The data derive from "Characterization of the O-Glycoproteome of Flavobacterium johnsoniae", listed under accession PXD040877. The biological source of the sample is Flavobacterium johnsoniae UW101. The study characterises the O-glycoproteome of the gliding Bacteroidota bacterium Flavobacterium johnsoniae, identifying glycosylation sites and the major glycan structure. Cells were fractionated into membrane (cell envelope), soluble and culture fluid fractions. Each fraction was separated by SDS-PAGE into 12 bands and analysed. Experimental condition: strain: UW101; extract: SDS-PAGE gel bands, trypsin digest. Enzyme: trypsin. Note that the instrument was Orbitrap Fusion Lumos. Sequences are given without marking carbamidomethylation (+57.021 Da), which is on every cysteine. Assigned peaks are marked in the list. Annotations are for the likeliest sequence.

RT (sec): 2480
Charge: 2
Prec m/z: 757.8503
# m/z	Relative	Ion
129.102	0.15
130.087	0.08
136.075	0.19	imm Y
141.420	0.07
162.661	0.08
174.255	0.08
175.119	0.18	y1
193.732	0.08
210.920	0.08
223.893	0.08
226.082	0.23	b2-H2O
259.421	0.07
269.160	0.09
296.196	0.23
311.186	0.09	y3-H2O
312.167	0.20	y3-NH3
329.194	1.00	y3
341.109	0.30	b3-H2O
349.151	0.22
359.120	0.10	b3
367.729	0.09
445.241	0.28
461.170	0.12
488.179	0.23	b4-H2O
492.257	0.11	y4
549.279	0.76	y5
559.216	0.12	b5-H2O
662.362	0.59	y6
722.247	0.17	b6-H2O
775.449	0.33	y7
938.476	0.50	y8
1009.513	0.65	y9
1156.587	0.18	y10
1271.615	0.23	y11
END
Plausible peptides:
#1 ENDFAM[Dioxidation]ILGYPGR: 90%
Modifications: dioxidation on M6; Formula: C66H99N17O22S; Monoisotopic mass: 1513.6871 Da; Error: -0.7 ppm; Bond coverage: 10 of 12; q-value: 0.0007; Protein: Dipeptidyl-peptidase (Fjoh_0416, A5FMW8); Protein positions: 259-271; Precursor neutral mass: 1513.686 Da